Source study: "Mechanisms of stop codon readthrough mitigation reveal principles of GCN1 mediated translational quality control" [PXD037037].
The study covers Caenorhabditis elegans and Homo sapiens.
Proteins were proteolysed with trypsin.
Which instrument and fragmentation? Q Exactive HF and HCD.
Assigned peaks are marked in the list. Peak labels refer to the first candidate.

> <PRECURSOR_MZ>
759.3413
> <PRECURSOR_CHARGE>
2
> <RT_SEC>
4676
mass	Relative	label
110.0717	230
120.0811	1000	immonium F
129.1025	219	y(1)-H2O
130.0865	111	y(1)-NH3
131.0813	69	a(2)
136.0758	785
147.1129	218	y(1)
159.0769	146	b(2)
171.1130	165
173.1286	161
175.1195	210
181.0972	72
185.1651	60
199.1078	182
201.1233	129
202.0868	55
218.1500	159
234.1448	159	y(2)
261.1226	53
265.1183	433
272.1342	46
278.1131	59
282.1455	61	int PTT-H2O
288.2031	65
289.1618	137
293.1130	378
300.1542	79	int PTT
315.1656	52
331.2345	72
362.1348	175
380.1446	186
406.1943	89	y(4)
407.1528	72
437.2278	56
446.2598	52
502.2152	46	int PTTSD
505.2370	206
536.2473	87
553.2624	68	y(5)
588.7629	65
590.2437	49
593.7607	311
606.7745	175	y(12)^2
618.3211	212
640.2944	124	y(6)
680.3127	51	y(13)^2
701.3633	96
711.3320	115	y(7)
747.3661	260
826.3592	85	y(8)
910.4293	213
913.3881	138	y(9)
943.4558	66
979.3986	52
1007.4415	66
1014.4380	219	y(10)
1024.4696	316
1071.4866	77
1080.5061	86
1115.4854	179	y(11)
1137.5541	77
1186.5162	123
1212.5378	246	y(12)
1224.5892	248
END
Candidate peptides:
  SAFPTTSDASFGDSK, probability 0.99
Modified residues: none; Elemental formula: C65H96N16O26; Theoretical neutral mass: 1516.6682 Da; Bond coverage: 12 of 14; Source protein: glutamate synthase (NADH) (CELE_W07E11.1, G5EF05); Location: 813-827; Organism: Caenorhabditis elegans; Residues the ladder does not order: S1-A2, G12-D13
Likely co-fragmented peptide: YESLNYEISENR/2 at m/z 758.85, with y(1) 175.1195, y(2) 289.1618, b(2) 293.1130, b(3) 380.1446, y(4) 505.2370, y(5) 618.3211, y(6) 747.3661, y(7) 910.4293, y(8) 1024.4696, y(9) 1137.5541, y(10) 1224.5892